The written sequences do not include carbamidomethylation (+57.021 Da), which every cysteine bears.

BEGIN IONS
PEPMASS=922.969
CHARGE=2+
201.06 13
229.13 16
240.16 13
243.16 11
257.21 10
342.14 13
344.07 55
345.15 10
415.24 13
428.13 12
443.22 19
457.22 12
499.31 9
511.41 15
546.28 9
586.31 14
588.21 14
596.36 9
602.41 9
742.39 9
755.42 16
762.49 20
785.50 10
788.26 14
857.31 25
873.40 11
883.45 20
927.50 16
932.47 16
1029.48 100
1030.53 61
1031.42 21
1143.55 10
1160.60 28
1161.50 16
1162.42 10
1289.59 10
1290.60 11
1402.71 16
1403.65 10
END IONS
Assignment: VEDVLEMPGLTEEQKK (almost certain)
Matched intensity: 60% | Cleavages seen: 9 of 15 | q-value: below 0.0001 | Species: Trichodesmium erythraeum | Order taken from the database: G9-L10, T11-K16
Assigned peaks: {"201.06": "a2", "229.13": "b2", "257.21": "y2-H2O", "344.07": "b3", "415.24": "a4", "443.22": "b4", "742.39": "y13-H2O^2", "762.49": "y6", "873.40": "y15^2", "932.47": "y8", "1029.48": "y9", "1030.53": "y9 13C", "1143.55": "y10-NH3", "1160.60": "y10", "1161.50": "y10 13C", "1289.59": "y11", "1402.71": "y12", "1403.65": "y12 13C"}

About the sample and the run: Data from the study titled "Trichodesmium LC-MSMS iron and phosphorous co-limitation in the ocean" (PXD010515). In terms of species, the sample is from Trichodesmium erythraeum IMS101. Conditions of this sample: strain: IMS101. The proteins were cleaved with trypsin. MS used: Orbitrap Fusion. Expect fragment mass errors of up to 0.5 m/z.